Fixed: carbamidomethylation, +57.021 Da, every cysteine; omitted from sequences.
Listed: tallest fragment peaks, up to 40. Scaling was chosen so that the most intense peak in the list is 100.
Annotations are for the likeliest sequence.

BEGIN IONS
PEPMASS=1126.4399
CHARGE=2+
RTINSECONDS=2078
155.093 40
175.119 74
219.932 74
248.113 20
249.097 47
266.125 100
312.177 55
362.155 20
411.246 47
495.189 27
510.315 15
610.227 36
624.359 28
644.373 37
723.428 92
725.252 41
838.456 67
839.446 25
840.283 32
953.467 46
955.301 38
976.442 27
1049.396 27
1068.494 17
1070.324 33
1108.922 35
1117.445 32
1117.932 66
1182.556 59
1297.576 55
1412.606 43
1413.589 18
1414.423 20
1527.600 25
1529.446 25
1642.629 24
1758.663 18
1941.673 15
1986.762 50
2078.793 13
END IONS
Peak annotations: y1 = 175.119, b2-H2O = 248.113, b2-NH3 = 249.097, b2 = 266.125, y2 = 312.177, b3-H2O = 362.155, y3 = 411.246, b4 = 495.189, y4 = 510.315, b5 = 610.227, y5 = 624.359, y6 = 723.428, b6 = 725.252, y7 = 838.456, b7 = 840.283, y8 = 953.467, b8 = 955.301, y18-NH3²⁺ = 1049.396, y9 = 1068.494, b9 = 1070.324, precursor-H2O²⁺ = 1117.445, precursor-NH3²⁺ = 1117.932, y10 = 1182.556, y11 = 1297.576, y12 = 1412.606, b12 = 1414.423, y13 = 1527.600, b13 = 1529.446, y14 = 1642.629, y17 = 1986.762
Ranking:
1. HQNDDDDDDNDDDVNVVHR - moderate, 75%
2. another sequence or form - very weak, 25%
Precursor neutral mass: 2250.865 Da

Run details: The material is from Drosophila melanogaster. Conditions of this sample: material: flight muscle. Proteins were proteolysed with trypsin. Acquired on Q Exactive HF with HCD.